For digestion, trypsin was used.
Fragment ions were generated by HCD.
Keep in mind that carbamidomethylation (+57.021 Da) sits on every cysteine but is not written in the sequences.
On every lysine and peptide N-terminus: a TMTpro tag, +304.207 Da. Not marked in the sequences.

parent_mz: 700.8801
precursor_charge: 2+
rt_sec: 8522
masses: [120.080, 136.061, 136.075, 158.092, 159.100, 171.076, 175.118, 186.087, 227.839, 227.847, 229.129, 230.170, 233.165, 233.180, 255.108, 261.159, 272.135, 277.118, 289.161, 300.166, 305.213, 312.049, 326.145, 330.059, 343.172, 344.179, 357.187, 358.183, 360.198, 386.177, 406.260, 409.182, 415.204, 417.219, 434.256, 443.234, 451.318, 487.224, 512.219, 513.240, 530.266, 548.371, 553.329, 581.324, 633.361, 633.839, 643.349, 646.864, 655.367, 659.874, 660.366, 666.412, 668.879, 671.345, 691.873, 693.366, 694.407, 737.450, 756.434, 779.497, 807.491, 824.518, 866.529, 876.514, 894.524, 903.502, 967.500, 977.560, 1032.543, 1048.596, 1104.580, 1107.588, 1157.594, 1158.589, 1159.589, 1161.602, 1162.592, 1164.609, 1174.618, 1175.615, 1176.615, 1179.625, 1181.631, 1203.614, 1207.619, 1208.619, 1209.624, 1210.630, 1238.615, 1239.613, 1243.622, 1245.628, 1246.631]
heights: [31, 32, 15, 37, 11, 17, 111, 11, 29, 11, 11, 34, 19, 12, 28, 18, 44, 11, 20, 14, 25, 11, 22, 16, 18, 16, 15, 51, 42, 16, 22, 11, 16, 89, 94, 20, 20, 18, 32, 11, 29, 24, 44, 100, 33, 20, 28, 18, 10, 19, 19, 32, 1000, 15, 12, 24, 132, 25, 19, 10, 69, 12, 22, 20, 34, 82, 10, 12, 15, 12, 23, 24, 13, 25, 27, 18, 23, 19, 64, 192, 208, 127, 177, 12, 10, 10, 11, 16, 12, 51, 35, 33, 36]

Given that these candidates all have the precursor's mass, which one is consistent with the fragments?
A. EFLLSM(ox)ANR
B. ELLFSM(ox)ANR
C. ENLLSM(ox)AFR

A
Matching the b and y ions to the spectrum gives 9 for A, 7 for B and 3 for C.

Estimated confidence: confident, 99%
Labelled peaks:
  120.08 Imm-F
  158.09 y1-NH3
  175.12 y1
  272.14 y2-NH3
  289.16 y2
  305.21 tag ion
  343.17 y3-NH3
  360.20 y3
  406.26 a1
  434.26 b1
  443.23 y4-CH4SO
  530.27 y5-CH4SO
  553.33 a2
  581.32 b2
  643.35 y6-CH4SO
  666.41 a3
  668.88 p-CH4SO^2
  691.87 p-H2O^2
  694.41 b3
  756.43 y7-CH4SO
  779.50 a4
  807.49 b4
  866.53 a5
  876.51 b5-H2O
  894.52 b5
  903.50 y8-CH4SO
  967.50 y8
  977.56 b6-CH4SO
  1048.60 b7-CH4SO
  1208.62 b8-H2O
  1209.62 b8-H2O isotope
  1210.63 b8-H2O 2nd isotope